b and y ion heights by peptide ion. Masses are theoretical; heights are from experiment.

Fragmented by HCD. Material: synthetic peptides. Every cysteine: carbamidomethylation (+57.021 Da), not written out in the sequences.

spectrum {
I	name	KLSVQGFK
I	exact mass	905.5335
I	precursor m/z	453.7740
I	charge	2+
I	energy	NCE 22
m/z              интенсивность    отнесение
147.113          23               y1
242.186          25               b2
294.181          5                y2
307.187          1                b6²⁺
329.218          3                b3
351.203          14               y3
389.727          2                y7²⁺
428.287          3                b4
479.261          9                y4
556.345          3                b5
578.330          7                y5
613.367          4                b6
665.362          100              y6
760.435          13               b7
778.446          94               y7
}

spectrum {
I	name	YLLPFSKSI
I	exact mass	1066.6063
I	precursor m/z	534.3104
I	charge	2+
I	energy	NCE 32
m/z              интенсивность    отнесение
132.102          2                y1
219.134          3                y2
277.155          100              b2
291.168          1                y5²⁺
339.695          32               y6²⁺
347.229          11               y3
390.239          4                b3
396.237          6                y7²⁺
434.261          17               y4
487.292          1                b4
581.329          10               y5
678.382          77               y6
791.466          21               y7
904.550          2                y8
936.519          1                b8
}

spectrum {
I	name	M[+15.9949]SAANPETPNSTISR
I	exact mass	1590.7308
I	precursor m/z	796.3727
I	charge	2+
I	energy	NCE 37
m/z              интенсивность    отнесение
175.119          6                y1
235.075          49               b2
262.151          4                y2
306.112          32               b3
375.235          3                y3
377.149          13               b4
387.709          2                y7²⁺
438.233          1                y8²⁺
476.283          3                y4
491.192          4                b5
551.280          3                y10²⁺
563.315          4                y5
677.358          2                y6
774.410          45               y7
818.335          1                b8
875.458          26               y8
1004.501         8                y9
1101.553         100              y10
1215.596         19               y11
1286.634         14               y12
1357.671         3                y13
1444.703         1                y14
}

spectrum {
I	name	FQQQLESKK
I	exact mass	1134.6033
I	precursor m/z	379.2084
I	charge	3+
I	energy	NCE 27
m/z              интенсивность    отнесение
147.113          33               y1
181.624          11               y3²⁺
246.145          2                y4²⁺
275.208          15               y2
276.134          57               b2
302.687          10               y5²⁺
362.240          76               y3
366.716          3                y6²⁺
404.193          37               b3
430.745          12               y7²⁺
491.282          100              y4
494.775          14               y8²⁺
532.251          37               b4
604.366          40               y5
645.336          4                b5
732.425          10               y6
860.484          1                y7
}

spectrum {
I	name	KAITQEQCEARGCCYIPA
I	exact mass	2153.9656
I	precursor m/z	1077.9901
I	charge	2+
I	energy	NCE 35
m/z              интенсивность    отнесение
187.108          100              y2
200.139          17               b2
300.192          6                y3
313.223          32               b3
414.271          11               b4
671.372          7                b6
766.851          10               b13²⁺
846.866          32               b14²⁺
928.398          45               b15²⁺
984.940          13               b16²⁺
1067.476         11               y9
1159.541         7                b10
1356.549         11               y11
}

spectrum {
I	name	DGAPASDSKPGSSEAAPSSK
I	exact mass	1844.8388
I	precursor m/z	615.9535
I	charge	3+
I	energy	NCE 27
m/z              интенсивность    отнесение
147.113          1                y1
173.056          31               b2
234.145          1                y2
244.093          26               b3
341.146          3                b4
412.183          3                b5
418.230          10               y4
489.267          3                y5
509.246          7                y11²⁺
560.304          4                y6
573.293          2                y12²⁺
614.242          1                b7
616.810          15               y13²⁺
674.323          13               y14²⁺
689.346          1                y7
717.839          37               y15²⁺
753.358          23               y16²⁺
776.378          2                y8
801.884          100              y17²⁺
837.402          1                y18²⁺
863.411          1                y9
920.432          1                y10
1017.485         16               y11
1232.612         1                y13
}